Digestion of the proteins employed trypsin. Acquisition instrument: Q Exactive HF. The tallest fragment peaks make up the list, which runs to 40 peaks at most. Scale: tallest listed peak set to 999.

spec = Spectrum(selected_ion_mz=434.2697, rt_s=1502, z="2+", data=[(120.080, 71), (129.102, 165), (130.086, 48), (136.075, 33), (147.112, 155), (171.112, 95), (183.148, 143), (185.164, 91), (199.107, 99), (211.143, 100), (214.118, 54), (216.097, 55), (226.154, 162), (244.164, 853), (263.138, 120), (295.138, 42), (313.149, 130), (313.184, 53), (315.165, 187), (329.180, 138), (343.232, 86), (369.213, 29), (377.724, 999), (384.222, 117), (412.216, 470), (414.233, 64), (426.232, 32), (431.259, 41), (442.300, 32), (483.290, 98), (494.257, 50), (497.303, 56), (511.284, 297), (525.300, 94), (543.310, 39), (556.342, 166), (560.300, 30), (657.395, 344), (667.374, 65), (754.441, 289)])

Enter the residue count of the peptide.
Length: 8 residues.

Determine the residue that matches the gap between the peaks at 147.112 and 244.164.
Between the peaks lies a gap of 97.052, matching proline (P), for which the residue mass is 97.053.

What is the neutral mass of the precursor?
866.525 Da; that is (m/z − 1.00728) times 2.

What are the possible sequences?
1. LPTNVVPK | 99%

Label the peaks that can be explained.
129.102 y1-H2O | 130.086 y1-NH3 | 147.112 y1 | 171.112 PT-CO internal | 183.148 a2 | 199.107 PT internal | 211.143 b2 | 214.118 NV internal | 216.097 TN internal | 226.154 y2-H2O | 244.164 y2 | 295.138 PTN-H2O internal | 313.149 PTN internal | 313.184 NVV internal | 315.165 TNV internal | 343.232 y3 | 369.213 y7-NH3++ | 377.724 y7++ | 412.216 PTNV internal | 414.233 TNVV internal | 426.232 b4 | 442.300 y4 | 497.303 a5 | 511.284 PTNVV internal | 525.300 b5 | 556.342 y5 | 657.395 y6 | 754.441 y7

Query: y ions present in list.
y1, y2, y3, y4, y5, y6 and y7.

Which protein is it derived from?
Aminopeptidase (LOC116307796, A0A6P8J852, Actinia tenebrosa), residues 54 to 61.